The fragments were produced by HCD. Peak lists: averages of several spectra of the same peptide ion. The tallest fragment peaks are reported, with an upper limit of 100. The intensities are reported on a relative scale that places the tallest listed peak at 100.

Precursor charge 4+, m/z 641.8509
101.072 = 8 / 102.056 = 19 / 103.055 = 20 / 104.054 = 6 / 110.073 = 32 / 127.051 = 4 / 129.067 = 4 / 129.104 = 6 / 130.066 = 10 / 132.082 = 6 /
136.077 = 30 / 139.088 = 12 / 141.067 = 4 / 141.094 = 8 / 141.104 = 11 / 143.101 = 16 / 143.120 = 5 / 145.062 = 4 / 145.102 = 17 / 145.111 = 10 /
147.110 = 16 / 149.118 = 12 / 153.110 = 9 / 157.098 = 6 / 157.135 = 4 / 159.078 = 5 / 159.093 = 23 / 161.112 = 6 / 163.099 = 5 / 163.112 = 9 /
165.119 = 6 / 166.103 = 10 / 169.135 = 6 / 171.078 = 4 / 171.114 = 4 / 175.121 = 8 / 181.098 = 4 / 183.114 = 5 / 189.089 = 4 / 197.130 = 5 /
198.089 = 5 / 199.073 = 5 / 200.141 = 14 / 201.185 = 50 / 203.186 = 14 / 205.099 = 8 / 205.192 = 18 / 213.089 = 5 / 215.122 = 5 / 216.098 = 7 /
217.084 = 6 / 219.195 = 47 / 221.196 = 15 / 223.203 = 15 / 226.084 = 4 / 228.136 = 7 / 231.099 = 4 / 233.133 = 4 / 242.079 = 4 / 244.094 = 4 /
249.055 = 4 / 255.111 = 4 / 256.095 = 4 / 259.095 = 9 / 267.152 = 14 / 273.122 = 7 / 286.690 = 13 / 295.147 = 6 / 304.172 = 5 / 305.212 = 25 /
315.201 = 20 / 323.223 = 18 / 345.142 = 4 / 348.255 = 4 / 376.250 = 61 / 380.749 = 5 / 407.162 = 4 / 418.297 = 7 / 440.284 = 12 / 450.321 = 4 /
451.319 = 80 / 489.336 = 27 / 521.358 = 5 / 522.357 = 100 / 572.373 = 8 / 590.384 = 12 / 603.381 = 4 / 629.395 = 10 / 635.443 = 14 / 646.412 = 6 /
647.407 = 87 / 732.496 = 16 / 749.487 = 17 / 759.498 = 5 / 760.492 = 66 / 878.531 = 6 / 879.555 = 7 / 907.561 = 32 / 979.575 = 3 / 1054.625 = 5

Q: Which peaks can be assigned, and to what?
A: 451.32 [y1 +K(itraq8)], 522.36 [y2 +A], 635.44 [y3 +I], 749.49 [y4 +N], 878.53 [y5 +E], 979.58 [y6 +T], 376.25 [b1 +(itraq8)-A], 489.34 [b2 +I], 590.38 [b3 +T], 647.41 [b4 +G], 760.49 [b5 +I], 907.56 [b6 +F], 1054.63 [b7 +F], 572.37 [b3-18], 629.40 [b4-18], 348.26 [a1], 732.50 [a5], 879.56 [a6], 255.11 [int(TGN-18)], 273.12 [int(TGN)], 345.14 [int(NTE)], 407.16 [int(FGSD)], 102.06 [Imm-E], 305.21 [whole tag]

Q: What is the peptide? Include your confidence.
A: (itraq8)-AITGIFFGSDTGNTENIAK(itraq8) (99%)

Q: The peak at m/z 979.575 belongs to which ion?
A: Peak m/z 979.575 -> y6: the last 6 residues (TENIAK), charge 1+.

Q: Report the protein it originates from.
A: Flavodoxin 1 (fldA, P61949), residues 2 to 20.